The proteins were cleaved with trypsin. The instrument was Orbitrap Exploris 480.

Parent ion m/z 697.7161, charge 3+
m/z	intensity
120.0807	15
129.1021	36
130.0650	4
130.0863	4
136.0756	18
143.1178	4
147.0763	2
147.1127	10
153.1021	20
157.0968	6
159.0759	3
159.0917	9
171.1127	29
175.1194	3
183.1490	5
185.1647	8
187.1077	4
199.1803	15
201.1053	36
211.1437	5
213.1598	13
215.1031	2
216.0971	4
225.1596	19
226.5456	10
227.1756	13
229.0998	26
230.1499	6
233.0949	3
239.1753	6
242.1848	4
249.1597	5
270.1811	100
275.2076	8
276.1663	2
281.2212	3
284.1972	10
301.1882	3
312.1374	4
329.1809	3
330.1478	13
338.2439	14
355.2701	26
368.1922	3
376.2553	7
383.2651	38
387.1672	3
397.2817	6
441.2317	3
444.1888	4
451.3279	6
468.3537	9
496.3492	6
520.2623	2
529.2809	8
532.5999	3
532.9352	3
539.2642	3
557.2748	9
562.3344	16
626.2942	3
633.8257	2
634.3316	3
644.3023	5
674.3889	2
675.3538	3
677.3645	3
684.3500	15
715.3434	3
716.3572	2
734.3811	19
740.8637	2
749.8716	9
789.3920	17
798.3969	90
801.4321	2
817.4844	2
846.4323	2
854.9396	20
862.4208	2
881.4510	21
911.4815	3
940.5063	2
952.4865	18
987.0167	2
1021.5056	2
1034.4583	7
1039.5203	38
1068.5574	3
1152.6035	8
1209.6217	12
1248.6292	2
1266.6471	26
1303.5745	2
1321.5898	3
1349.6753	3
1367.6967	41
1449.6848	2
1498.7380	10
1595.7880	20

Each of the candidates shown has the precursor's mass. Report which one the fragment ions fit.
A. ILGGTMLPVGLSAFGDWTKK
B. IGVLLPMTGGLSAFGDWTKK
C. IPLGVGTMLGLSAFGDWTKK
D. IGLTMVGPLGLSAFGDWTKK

Candidate B: IGVLLPMTGGLSAFGDWTKK.

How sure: 99%
Explained peaks:
  147.11 y1
  275.21 y2
  376.26 y3
  562.33 y4
  677.36 y5
  734.38 y6
  881.45 y7
  441.23 y7^2
  952.49 y8
  1039.52 y9
  520.26 y9^2
  1152.60 y10
  1209.62 y11
  1266.65 y12
  633.83 y12^2
  1367.70 y13
  684.35 y13^2
  1498.74 y14
  749.87 y14^2
  1595.79 y15
  798.40 y15^2
  854.94 y16^2
  911.48 y17^2
  171.11 b2
  270.18 b3
  383.27 b4
  496.35 b5
  129.10 y1-18
  130.09 y1-17
  1021.51 y9-18
  1248.63 y12-18
  1349.68 y13-18
  740.86 y14-18^2
  789.39 y15-18^2
  846.43 y16-17^2
  153.10 b2-18
  143.12 a2
  242.18 a3
  355.27 a4
  468.35 a5
  157.10 int. GV
  159.08 int. TG
  183.15 int. LP-28
  185.16 int. VL-28
  199.18 int. LL-28
  201.11 int. PM-28
  211.14 int. LP
  213.16 int. VL
  216.10 int. TGG
  227.18 int. LL
  229.10 int. PM
  230.15 int. TK
  233.09 int. MT
  312.14 int. PMT-18
  329.18 int. TGGL
  330.15 int. PMT
  387.17 int. PMTG
  444.19 int. PMTGG
  557.27 int. PMTGGL
  120.08 Imm-F
  159.09 Imm-W
  634.33 y12^2 iso1